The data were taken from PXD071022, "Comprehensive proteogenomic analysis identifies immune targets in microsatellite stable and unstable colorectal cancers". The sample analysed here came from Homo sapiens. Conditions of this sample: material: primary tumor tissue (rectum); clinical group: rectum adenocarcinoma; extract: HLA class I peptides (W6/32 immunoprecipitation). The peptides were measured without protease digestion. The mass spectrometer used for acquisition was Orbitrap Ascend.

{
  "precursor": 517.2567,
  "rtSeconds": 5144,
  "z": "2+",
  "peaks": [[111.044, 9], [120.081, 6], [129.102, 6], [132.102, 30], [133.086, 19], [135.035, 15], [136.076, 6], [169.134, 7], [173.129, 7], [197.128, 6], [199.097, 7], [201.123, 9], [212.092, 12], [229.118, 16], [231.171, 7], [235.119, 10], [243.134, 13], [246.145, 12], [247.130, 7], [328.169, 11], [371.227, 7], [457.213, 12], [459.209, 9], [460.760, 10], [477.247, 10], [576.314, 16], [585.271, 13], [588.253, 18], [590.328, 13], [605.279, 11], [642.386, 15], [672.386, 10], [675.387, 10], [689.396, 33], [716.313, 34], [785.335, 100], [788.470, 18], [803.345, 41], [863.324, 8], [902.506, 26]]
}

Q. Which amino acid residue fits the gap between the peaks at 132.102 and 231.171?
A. A gap of 99.069 fits valine (V), residue mass 99.068.

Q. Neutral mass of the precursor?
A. 1032.499 Da; that is (m/z − 1.00728) times 2.

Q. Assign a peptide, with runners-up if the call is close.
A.
  MPVMEQSVL, near certain, 99%

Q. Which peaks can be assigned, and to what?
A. b7-H2O (785.335), b7 (803.345), b6 (716.313), y1 (132.102), b5 (588.253), int. PVMEQ (585.271), int. PVME (457.213), b3 (328.169), b4 (459.209), y2 (231.171)